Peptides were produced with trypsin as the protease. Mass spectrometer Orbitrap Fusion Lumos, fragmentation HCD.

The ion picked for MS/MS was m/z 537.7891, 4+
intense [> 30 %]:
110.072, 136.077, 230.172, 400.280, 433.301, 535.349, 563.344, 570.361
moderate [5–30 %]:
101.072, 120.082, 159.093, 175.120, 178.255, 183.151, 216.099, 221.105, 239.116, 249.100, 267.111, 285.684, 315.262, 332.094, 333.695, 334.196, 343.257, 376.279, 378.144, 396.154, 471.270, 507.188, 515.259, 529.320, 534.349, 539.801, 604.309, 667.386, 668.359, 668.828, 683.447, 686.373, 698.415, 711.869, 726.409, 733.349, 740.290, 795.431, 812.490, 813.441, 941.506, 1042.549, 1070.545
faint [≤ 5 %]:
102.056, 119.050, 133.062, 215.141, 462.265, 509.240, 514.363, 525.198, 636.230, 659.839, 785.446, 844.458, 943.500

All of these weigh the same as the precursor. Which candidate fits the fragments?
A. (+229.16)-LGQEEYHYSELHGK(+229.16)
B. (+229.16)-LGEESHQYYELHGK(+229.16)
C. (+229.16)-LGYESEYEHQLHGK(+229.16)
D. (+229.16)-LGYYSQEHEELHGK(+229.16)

D, i.e. (+229.16)-LGYYSQEHEELHGK(+229.16).

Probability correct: 99%
Peaks accounted for: [(376.28, "y1"), (433.30, "y2"), (570.36, "y3"), (285.68, "y3++"), (683.45, "y4"), (812.49, "y5"), (471.27, "y6++"), (539.80, "y7++"), (668.36, "y9++"), (711.87, "y10++"), (343.26, "b1"), (400.28, "b2"), (563.34, "b3"), (726.41, "b4"), (813.44, "b5"), (941.51, "b6"), (1070.55, "b7"), (604.31, "b8++"), (668.83, "b9++"), (733.35, "b10++"), (462.27, "y6-H2O++"), (659.84, "y9-NH3++"), (795.43, "b5-H2O"), (315.26, "a1"), (535.35, "a3"), (698.42, "a4"), (785.45, "a5"), (1042.55, "a7"), (216.10, "int(SQ)"), (239.12, "int(EH-CO)"), (249.10, "int(EH-H2O)"), (267.11, "int(EH)"), (378.14, "int(EHE-H2O)"), (396.15, "int(EHE)"), (509.24, "int(HEEL)"), (525.20, "int(EHEE)"), (101.07, "Q immonium"), (102.06, "E immonium"), (110.07, "H immonium"), (136.08, "Y immonium"), (230.17, "cleaved tag")]